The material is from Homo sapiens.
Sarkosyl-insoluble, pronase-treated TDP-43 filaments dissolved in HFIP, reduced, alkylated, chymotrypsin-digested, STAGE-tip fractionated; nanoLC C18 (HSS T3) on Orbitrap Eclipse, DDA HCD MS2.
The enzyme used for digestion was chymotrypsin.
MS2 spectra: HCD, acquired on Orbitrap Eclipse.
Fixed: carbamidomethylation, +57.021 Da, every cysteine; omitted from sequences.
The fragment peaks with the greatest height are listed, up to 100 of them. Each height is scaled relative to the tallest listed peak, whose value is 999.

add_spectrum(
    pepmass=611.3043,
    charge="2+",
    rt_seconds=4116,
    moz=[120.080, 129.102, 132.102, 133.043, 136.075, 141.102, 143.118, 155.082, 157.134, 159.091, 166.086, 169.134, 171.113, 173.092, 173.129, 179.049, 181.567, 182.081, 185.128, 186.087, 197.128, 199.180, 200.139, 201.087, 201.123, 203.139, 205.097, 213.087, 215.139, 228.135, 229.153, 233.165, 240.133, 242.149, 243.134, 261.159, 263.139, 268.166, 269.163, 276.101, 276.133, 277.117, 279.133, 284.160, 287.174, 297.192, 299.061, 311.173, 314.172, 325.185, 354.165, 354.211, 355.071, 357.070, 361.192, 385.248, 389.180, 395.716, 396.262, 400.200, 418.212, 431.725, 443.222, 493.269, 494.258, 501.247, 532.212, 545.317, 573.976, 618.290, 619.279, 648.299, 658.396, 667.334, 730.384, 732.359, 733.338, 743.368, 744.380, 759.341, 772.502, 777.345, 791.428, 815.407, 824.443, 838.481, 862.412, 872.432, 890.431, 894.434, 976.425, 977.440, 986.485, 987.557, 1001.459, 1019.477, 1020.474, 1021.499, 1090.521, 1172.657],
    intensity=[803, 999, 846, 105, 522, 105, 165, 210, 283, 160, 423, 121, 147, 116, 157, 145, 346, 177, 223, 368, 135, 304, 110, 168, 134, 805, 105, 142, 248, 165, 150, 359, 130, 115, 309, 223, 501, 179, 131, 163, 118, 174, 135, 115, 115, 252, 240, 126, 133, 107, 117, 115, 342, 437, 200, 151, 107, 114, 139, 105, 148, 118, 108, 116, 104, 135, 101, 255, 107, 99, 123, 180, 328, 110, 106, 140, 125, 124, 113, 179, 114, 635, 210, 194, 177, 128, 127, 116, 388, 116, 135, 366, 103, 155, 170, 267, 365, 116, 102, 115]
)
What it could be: {"ASKMTEELEAL": "99%"}
PTMs: none
Molecular formula: C51H88N12O20S
Monoisotopic mass: 1220.5959 Da
Matched intensity: 23%
Order not shown by the fragments: A1-K3, T5-E6
What each peak is: 132.102 is y1+, 185.128 is y2-H2O+, 203.139 is y2+, 269.163 is b3-H2O+, 287.174 is b3+, 314.172 is y3-H2O+, 361.192 is internal KMT, 389.180 is b7++, 400.200 is b4-H2O+, 418.212 is b4+, 501.247 is b5-H2O+, 648.299 is b6+, 759.341 is b7-H2O+, 777.345 is b7+, 872.432 is b8-H2O+, 890.431 is b8+, 1001.459 is b9-H2O+, 1019.477 is b9+, 1090.521 is b10+